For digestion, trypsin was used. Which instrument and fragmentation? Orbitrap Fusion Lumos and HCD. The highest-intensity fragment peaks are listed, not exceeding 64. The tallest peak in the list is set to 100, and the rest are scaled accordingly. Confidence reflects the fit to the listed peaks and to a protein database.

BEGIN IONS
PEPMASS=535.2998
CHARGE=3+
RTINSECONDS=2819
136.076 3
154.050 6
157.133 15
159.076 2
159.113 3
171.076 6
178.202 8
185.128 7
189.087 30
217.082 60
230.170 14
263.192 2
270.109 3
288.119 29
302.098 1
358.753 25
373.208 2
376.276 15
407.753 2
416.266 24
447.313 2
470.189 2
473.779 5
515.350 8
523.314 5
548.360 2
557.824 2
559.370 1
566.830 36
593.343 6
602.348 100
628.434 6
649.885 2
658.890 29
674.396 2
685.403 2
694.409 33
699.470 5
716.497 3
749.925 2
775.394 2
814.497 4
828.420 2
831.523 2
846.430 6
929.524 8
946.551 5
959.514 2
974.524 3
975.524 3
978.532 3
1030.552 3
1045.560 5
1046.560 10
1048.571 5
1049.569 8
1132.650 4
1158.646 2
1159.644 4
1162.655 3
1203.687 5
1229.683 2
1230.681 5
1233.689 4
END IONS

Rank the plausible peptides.
* SEAIASVDDAIRK(+229.16) (prob. 99%)

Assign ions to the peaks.
y1 at 376.276 | y4 at 716.497 | y4 2+ at 358.753 | y5 at 831.523 | y5 2+ at 416.266 | y6 at 946.551 | y6 2+ at 473.779 | y7 2+ at 523.314 | y8 at 1132.650 | y8 2+ at 566.830 | y9 at 1203.687 | y9 2+ at 602.348 | y10 2+ at 658.890 | y11 2+ at 694.409 | b2 at 217.082 | b3 at 288.119 | y2-NH3 at 515.350 | y3-NH3 at 628.434 | y4-NH3 at 699.470 | y5-NH3 at 814.497 | y5-NH3 2+ at 407.753 | y6-NH3 at 929.524 | y8-H2O 2+ at 557.824 | y9-H2O 2+ at 593.343 | y10-H2O 2+ at 649.885 | y11-H2O 2+ at 685.403 | y12-H2O 2+ at 749.925 | b3-H2O at 270.109 | a2 at 189.087 | int. AI-CO at 157.133 | int. AS at 159.076 | int. AI at 185.128 | int. DDA at 302.098 | whole tag at 230.170

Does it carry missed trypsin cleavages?
The enzyme failed to cut after R12, giving a count of 1.

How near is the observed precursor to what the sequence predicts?
Against the calculated m/z of 535.2999, the error is -0.3 ppm.